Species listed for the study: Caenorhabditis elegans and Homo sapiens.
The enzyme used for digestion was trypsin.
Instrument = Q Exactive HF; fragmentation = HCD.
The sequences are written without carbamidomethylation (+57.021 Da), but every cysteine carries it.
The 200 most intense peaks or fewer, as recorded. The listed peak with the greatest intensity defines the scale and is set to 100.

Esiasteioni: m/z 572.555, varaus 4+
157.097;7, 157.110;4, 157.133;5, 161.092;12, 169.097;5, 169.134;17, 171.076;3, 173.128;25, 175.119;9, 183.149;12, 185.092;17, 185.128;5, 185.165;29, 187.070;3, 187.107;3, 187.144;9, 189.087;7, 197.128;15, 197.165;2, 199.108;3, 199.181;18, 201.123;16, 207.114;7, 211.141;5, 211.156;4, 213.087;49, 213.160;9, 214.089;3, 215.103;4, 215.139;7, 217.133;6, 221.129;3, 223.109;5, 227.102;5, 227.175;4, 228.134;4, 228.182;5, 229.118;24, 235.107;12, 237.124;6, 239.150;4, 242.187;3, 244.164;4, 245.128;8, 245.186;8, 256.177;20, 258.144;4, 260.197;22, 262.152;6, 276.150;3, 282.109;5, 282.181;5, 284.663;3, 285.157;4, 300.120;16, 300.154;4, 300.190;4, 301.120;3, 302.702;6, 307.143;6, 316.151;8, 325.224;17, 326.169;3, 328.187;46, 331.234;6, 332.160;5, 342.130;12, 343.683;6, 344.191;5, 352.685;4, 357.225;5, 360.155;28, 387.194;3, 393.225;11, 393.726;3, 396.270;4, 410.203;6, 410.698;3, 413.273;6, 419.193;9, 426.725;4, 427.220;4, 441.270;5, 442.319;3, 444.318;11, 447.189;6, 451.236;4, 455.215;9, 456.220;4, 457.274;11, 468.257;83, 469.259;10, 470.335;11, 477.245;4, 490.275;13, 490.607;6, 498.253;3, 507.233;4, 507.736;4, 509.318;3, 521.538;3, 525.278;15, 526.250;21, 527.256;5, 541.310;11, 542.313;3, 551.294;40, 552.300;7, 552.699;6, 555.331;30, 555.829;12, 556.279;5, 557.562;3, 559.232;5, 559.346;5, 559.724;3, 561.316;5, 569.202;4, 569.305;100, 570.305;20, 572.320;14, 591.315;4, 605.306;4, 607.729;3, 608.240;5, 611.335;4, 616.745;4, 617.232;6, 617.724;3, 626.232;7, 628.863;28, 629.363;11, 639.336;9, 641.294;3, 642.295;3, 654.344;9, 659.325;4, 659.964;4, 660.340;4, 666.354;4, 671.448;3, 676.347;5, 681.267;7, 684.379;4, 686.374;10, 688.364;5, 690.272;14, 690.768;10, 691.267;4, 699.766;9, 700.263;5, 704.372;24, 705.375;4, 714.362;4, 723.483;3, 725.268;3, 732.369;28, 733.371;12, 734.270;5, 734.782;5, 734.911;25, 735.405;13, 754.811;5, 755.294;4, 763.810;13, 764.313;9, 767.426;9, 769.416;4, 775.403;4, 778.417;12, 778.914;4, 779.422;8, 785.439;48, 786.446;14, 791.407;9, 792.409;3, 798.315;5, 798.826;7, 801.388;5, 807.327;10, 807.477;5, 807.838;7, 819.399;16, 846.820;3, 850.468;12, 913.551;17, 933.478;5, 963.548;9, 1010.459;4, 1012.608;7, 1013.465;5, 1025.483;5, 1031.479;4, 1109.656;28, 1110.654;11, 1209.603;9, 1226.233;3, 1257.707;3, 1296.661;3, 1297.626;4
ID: RVPDTYSPDFPVKPEDLAIK
Reliability: 99%
Other contenders: none
Mods: none | Chemical formula: C105H163N25O32 | Matched intensity: 59% | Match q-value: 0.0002 | Precursor neutral mass: 2286.191 Da
Identified fragments: 260.197 -> y2 +IK, 331.234 -> y3 +A, 444.318 -> y4 +L, 559.346 -> y5 +D, 785.439 -> y7 +PE, 393.225 -> y7++, 457.274 -> y8++ +K, 1012.608 -> y9 +V, 1109.656 -> y10 +P, 555.331 -> y10++, 628.863 -> y11++ +F, 686.374 -> y12++ +D, 734.911 -> y13++ +P, 490.275 -> y13+++, 778.417 -> y14++ +S, 256.177 -> b2 +RV, 468.257 -> b4 +PD, 569.305 -> b5 +T, 285.157 -> b5++, 732.369 -> b6 +Y, 819.399 -> b7 +S, 410.203 -> b7++, 1031.479 -> b9 +PD, 714.362 -> b19+++, 242.187 -> y2-H2O, 767.426 -> y7-H2O, 769.416 -> y14-H2O++, 239.150 -> b2-NH3, 451.236 -> b4-NH3, 551.294 -> b5-H2O, 276.150 -> b5-H2O++, 801.388 -> b7-H2O, 1013.465 -> b9-H2O, 507.233 -> b9-H2O++, 791.407 -> b14-H2O++, 228.182 -> a2, 541.310 -> a5, 704.372 -> a6, 157.097 -> internal-SP-CO, 157.133 -> internal-LA-CO, 169.134 -> internal-VP-CO, 185.092 -> internal-SP, 185.128 -> internal-LA, 197.128 -> internal-VP, 199.108 -> internal-PE-CO, 201.123 -> internal-DL-CO, 213.087 -> internal-PD, 217.133 -> internal-FP-CO, 227.102 -> internal-PE, 229.118 -> internal-DL, 245.128 -> internal-FP, 282.109 -> internal-SPD-H2O, 300.120 -> internal-SPD, 300.154 -> internal-DLA, 325.224 -> internal-PVK, 342.130 -> internal-PED, 360.155 -> internal-PDF, 447.189 -> internal-SPDF, 455.215 -> internal-PEDL, 526.250 -> internal-PEDLA, 556.279 -> internal-PDFPV, 639.336 -> internal-PEDLAI, 214.089 -> internal-PD M+1, 393.726 -> y7++ M+1, 456.220 -> internal-PEDL M+1, 469.259 -> b4 M+1, 490.607 -> y13+++ M+1, 507.736 -> b9-H2O++ M+1, 527.256 -> internal-PEDLA M+1, 542.313 -> a5 M+1, 552.300 -> b5-H2O M+1, 555.829 -> y10++ M+1, 570.305 -> b5 M+1, 629.363 -> y11++ M+1, 705.375 -> a6 M+1, 733.371 -> b6 M+1, 778.914 -> y14++ M+1, 779.422 -> y14++ M+2, 786.446 -> y7 M+1, 1110.654 -> y10 M+1